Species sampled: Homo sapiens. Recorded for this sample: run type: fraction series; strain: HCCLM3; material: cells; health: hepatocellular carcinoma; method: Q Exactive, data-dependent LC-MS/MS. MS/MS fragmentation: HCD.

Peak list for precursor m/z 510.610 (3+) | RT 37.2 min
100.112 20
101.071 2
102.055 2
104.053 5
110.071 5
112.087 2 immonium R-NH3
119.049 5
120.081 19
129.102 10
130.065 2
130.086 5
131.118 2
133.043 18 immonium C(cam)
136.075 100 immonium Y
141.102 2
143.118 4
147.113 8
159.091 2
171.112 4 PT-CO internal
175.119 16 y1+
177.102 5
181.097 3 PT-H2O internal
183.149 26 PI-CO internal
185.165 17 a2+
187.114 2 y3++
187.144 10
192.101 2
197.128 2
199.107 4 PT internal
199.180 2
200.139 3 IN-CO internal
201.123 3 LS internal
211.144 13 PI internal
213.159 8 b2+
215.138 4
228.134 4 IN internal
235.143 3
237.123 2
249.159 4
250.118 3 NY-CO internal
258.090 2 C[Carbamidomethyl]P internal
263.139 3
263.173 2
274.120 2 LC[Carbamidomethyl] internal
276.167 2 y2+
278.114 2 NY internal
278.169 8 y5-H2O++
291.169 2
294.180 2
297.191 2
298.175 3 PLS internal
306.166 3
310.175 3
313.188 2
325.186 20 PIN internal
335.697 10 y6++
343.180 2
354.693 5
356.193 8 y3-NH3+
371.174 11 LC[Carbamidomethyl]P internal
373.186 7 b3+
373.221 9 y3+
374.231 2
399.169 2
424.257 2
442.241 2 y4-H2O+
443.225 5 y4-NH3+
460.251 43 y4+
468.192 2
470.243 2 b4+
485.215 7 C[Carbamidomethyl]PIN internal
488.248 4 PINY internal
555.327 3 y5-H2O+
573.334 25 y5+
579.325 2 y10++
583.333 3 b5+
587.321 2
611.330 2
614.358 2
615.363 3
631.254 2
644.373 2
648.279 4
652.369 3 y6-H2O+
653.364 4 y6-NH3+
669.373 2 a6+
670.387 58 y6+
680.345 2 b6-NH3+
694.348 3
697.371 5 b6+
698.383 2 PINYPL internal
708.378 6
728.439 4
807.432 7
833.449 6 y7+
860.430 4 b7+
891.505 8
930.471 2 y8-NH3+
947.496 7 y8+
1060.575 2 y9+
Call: VLC[Carbamidomethyl]PINYPLSPTR, probability 0.99
Formula: C69H112N18O19S
Calculated monoisotopic mass: 1528.8072 Da
Bond coverage: 11 of 12
Protein match: E3 ubiquitin-protein ligase TRIM47 (TRIM47, Q96LD4)
Protein positions: 452-464
Protein's organism: Homo sapiens
Neutral mass: 1528.808 Da
Order taken from the database: V1-L2